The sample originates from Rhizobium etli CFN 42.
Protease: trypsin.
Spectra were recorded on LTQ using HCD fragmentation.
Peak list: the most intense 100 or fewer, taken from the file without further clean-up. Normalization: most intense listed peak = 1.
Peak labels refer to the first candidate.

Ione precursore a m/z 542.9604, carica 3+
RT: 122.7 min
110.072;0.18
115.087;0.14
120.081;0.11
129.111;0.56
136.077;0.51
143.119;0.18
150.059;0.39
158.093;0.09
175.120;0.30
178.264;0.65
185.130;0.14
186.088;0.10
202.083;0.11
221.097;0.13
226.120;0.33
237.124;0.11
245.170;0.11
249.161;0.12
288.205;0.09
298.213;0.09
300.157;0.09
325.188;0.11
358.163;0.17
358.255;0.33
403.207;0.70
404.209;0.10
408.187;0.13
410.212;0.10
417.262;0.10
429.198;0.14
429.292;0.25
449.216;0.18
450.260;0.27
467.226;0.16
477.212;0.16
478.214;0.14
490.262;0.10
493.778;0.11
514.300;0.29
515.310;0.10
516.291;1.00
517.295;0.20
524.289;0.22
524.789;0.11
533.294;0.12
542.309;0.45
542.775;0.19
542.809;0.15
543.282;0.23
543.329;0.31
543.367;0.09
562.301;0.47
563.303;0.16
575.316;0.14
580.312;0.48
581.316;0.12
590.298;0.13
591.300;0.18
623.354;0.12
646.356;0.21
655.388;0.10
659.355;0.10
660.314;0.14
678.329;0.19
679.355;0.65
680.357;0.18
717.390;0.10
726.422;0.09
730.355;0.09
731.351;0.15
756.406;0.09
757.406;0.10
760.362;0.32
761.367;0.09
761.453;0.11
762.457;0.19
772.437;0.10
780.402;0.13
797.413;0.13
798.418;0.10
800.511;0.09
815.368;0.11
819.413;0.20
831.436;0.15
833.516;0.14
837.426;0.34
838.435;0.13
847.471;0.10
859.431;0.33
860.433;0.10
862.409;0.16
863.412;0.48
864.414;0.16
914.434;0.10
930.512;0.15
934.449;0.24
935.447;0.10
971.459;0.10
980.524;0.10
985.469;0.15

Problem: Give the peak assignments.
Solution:
175.120 → y1 +R
403.207 → y3 +NN
516.291 → y4 +L
679.355 → y5 +Y
780.402 → y6 +T
837.426 → y7 +G
524.289 → y9(2+) +PL
467.226 → b4
580.312 → b5 +L
847.471 → b8 +PLG
158.093 → y1-NH3
819.413 → y7-H2O
410.212 → y7-H2O(2+)
449.216 → b4-H2O
562.301 → b5-H2O
659.355 → b6-H2O
772.437 → b7-H2O
930.512 → b9-H2O
110.072 → H immonium
136.077 → Y immonium
404.209 → y3 13C
517.295 → y4 13C
524.789 → y9(2+) 13C
563.303 → b5-H2O 13C
581.316 → b5 13C
680.357 → y5 13C
838.435 → y7 13C

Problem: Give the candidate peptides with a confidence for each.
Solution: ESLHLPLGTYLNNR (0.99)